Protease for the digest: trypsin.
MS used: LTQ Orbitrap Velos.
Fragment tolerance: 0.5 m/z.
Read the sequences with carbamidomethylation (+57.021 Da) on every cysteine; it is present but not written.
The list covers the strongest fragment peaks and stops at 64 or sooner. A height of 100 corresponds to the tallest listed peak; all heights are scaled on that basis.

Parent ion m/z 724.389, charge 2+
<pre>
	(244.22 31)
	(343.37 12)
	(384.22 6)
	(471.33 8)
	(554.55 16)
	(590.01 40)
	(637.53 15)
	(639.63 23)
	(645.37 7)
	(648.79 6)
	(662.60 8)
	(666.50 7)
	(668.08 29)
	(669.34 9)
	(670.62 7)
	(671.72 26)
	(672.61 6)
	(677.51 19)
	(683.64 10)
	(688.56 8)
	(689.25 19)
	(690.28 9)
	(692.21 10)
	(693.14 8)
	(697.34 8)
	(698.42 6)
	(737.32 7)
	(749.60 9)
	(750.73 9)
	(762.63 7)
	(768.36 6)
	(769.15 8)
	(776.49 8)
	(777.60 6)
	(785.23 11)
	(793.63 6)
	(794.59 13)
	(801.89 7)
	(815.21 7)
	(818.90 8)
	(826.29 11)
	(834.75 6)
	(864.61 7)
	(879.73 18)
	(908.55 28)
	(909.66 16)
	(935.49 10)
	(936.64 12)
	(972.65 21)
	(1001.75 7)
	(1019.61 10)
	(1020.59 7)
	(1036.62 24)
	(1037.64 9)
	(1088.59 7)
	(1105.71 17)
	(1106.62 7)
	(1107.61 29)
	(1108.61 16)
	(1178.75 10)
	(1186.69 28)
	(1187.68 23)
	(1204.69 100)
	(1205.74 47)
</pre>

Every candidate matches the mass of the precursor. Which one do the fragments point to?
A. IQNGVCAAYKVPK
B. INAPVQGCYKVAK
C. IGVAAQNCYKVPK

C

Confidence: confident, 99%
Interpreted peaks: 244.22 y2, 343.37 y3, 471.33 y4, 554.55 y9++, 590.01 y10++, 639.63 y11++, 668.08 y12++, 776.49 y6-H2O, 794.59 y6, 908.55 y7, 909.66 y7 iso1, 1019.61 y8-NH3, 1020.59 y8-NH3 iso1, 1036.62 y8, 1037.64 y8 iso1, 1088.59 b10-NH3, 1105.71 b10, 1106.62 b10 iso1, 1107.61 y9, 1108.61 y9 iso1, 1178.75 y10, 1186.69 b11-H2O, 1204.69 b11, 1205.74 b11 iso1